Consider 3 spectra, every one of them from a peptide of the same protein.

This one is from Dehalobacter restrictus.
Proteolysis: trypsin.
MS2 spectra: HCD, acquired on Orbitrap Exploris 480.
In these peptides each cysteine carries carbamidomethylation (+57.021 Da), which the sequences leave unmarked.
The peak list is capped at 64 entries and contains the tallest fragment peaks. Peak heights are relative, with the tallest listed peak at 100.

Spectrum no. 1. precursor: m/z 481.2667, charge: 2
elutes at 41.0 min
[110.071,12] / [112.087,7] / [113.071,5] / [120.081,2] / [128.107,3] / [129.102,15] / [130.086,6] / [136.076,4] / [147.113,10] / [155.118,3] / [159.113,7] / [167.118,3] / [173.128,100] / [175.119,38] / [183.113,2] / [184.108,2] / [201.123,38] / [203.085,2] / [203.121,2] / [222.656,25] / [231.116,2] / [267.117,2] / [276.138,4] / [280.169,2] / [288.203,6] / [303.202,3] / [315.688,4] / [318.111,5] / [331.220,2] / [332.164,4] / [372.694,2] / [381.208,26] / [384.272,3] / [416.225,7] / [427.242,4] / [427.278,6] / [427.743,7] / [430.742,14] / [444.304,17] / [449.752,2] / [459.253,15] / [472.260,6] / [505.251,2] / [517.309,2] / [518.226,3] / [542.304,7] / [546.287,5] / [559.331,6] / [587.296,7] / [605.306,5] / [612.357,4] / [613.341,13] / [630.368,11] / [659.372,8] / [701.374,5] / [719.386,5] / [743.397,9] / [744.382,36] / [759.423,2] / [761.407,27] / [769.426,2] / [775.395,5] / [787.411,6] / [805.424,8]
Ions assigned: [(175.119, "y(1)"), (331.220, "y(2)"), (444.304, "y(3)"), (559.331, "y(4)"), (280.169, "y(4)++"), (630.368, "y(5)"), (315.688, "y(5)++"), (761.407, "y(6)"), (381.208, "y(6)++"), (430.742, "y(7)++"), (201.123, "b(2)"), (332.164, "b(3)"), (518.226, "b(5)"), (787.411, "b(7)"), (427.278, "y(3)-NH3"), (542.304, "y(4)-NH3"), (612.357, "y(5)-H2O"), (613.341, "y(5)-NH3"), (743.397, "y(6)-H2O"), (744.382, "y(6)-NH3"), (372.694, "y(6)-NH3++"), (183.113, "b(2)-H2O"), (173.128, "a(2)"), (472.260, "prec-H2O++"), (203.085, "int. MA"), (203.121, "int. VM-CO"), (231.116, "int. VM"), (318.111, "int. MAD"), (112.087, "imm R-NH3")]
Sequences that fit:
#1 TVMADIRR (secure, 99%)

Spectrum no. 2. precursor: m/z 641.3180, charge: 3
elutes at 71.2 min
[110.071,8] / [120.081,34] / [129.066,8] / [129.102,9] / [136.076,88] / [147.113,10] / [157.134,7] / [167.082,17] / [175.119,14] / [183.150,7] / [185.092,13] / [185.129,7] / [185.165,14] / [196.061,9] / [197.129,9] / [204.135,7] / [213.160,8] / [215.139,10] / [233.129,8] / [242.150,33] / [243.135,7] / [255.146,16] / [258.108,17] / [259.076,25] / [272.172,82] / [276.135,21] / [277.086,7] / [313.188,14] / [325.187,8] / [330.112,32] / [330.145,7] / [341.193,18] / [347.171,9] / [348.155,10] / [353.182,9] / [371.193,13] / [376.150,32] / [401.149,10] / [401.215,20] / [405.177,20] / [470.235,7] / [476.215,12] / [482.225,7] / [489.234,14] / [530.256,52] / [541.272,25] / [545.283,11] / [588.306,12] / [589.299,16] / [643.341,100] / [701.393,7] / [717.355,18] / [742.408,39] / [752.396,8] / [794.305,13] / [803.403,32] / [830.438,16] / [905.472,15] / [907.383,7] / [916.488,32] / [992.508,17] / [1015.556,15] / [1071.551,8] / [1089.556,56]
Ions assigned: [(147.113, "y(1)"), (204.135, "y(2)"), (341.193, "y(3)"), (470.235, "y(4)"), (541.272, "y(5)"), (803.403, "y(7)"), (916.488, "y(8)"), (1015.556, "y(9)"), (752.396, "y(13)++"), (277.086, "b(2)"), (794.305, "b(7)"), (907.383, "b(8)"), (129.102, "y(1)-H2O"), (259.076, "b(2)-H2O"), (330.112, "b(3)-H2O"), (401.149, "b(4)-H2O"), (376.150, "int. PYD"), (489.234, "int. PYDL"), (588.306, "int. PYDLV"), (110.071, "imm H"), (136.076, "imm Y")]
Sequences that fit:
#1 EM[Oxidation]AAPYDLVLYVAEHGK (secure, 99%)

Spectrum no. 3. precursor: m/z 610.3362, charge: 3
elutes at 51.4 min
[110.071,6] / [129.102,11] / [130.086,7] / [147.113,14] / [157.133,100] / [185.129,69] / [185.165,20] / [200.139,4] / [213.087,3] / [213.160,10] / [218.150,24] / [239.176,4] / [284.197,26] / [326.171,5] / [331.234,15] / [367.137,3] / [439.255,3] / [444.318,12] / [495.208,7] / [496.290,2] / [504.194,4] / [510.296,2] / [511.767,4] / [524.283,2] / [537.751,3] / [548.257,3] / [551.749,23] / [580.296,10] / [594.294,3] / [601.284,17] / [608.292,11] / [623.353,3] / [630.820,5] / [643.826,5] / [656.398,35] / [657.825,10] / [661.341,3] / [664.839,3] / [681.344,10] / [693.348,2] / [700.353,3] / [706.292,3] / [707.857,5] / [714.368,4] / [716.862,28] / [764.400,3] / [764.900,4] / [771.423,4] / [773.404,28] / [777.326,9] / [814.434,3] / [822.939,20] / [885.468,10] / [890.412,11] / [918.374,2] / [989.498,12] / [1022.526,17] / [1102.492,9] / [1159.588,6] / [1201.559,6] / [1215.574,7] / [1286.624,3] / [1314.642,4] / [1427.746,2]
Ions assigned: [(147.113, "y(1)"), (218.150, "y(2)"), (331.234, "y(3)"), (444.318, "y(4)"), (656.398, "y(6)"), (771.423, "y(7)"), (885.468, "y(8)"), (1022.526, "y(9)"), (511.767, "y(9)++"), (1159.588, "y(10)"), (580.296, "y(10)++"), (630.820, "y(11)++"), (681.344, "y(12)++"), (716.862, "y(13)++"), (773.404, "y(14)++"), (822.939, "y(15)++"), (185.129, "b(2)"), (284.197, "b(3)"), (693.348, "b(13)++"), (129.102, "y(1)-H2O"), (130.086, "y(1)-NH3"), (200.139, "y(2)-H2O"), (707.857, "y(13)-H2O++"), (764.400, "y(14)-H2O++"), (157.133, "a(2)"), (185.165, "int. IV-CO"), (213.087, "int. DP"), (213.160, "int. IV"), (326.171, "int. PDI"), (367.137, "int. HND"), (439.255, "int. PDIL"), (504.194, "int. HHND"), (110.071, "imm H"), (764.900, "y(14)-H2O++ iso1")]
Sequences that fit:
#1 AIVLATTHHNDPDILAK (secure, 99%)

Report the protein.
Pyridoxal 5'-phosphate synthase subunit PdxS (pdxS, A0A857DED0).

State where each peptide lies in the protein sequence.
TVMADIRR (166-173), EMAAPYDLVLYVAEHGK (188-204), AIVLATTHHNDPDILAK (250-266).

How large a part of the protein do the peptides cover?
covered=42; length=294 residues; coverage=14%